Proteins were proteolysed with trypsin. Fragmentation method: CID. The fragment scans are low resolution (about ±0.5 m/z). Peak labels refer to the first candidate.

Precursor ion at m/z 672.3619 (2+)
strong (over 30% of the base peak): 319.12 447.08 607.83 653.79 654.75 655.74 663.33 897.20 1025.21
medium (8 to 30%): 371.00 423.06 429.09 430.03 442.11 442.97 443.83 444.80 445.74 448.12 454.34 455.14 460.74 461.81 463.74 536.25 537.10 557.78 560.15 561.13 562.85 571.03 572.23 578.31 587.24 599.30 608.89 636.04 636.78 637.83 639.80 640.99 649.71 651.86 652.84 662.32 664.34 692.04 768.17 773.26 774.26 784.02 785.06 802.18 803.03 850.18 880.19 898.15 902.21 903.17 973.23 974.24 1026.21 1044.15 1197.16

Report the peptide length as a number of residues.
The peptide is 13 residues long.

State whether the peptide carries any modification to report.
The answer is no.

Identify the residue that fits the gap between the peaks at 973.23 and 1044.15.
They sit 70.92 apart, and that matches alanine (A) (residue mass 71.04).

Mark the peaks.
m/z 319.12: y3
m/z 371.00: b4
m/z 430.03: y4-NH3
m/z 442.11: b5
m/z 447.08: y4
m/z 448.12: y4 isotope
m/z 560.15: y5
m/z 561.13: y5 isotope
m/z 571.03: b6
m/z 587.24: y11 2+
m/z 663.33: prec-H2O 2+
m/z 773.26: y7
m/z 774.26: y7 isotope
m/z 784.02: b8
m/z 785.06: b8 isotope
m/z 880.19: b9-NH3
m/z 897.20: b9
m/z 898.15: b9 isotope
m/z 902.21: y8
m/z 903.17: y8 isotope
m/z 973.23: y9
m/z 1025.21: b10
m/z 1026.21: b10 isotope
m/z 1044.15: y10

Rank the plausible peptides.
VAEAAENVLQTAK
Confidence in the match: almost certain, 99%

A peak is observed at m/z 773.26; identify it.
The peak at m/z 773.26 is the ion y7, which here means the last 7 residues (NVLQTAK), charge 1+.

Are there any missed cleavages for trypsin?
No site was missed.

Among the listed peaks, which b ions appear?
b4, b5, b6, b8, b9 and b10.